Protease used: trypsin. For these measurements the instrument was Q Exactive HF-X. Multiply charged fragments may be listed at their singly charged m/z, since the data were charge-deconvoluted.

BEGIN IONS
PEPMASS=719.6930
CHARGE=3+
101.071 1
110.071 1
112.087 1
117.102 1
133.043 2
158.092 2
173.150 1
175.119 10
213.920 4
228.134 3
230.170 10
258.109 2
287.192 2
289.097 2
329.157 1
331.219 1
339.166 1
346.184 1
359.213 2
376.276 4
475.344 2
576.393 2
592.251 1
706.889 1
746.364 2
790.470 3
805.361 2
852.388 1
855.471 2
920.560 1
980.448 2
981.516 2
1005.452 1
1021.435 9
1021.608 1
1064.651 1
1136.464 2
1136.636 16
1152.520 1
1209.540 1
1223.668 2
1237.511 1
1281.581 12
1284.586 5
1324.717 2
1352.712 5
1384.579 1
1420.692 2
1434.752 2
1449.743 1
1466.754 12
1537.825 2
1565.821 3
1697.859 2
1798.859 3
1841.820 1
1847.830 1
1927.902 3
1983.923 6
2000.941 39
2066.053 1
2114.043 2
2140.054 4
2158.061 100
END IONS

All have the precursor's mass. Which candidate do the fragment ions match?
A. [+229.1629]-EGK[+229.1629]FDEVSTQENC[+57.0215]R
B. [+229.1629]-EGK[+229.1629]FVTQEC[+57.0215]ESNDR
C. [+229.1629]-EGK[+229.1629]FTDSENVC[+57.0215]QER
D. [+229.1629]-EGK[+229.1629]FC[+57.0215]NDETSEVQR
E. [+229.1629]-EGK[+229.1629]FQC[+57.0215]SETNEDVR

It is C, [+229.1629]-EGK[+229.1629]FTDSENVC[+57.0215]QER. Matched b and y fragment ions: 6 for A, 7 for B, 16 for C, 6 for D and 6 for E.

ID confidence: 99%
Marked peaks: 175.119 is y1 | 592.251 is y4 | 805.361 is y6 | 1021.435 is y8 | 1136.464 is y9 | 1237.511 is y10 | 1384.579 is y11 | 1798.859 is y13 | 359.213 is b1 | 920.560 is b4 | 1021.608 is b5 | 1136.636 is b6 | 1223.668 is b7 | 1352.712 is b8 | 1466.754 is b9 | 1565.821 is b10 | 158.092 is y1-NH3 | 331.219 is a1 | 1324.717 is a8 | 1537.825 is a10 | 101.071 is imm Q | 112.087 is imm R-NH3 | 133.043 is imm C(cam) | 230.170 is intact tag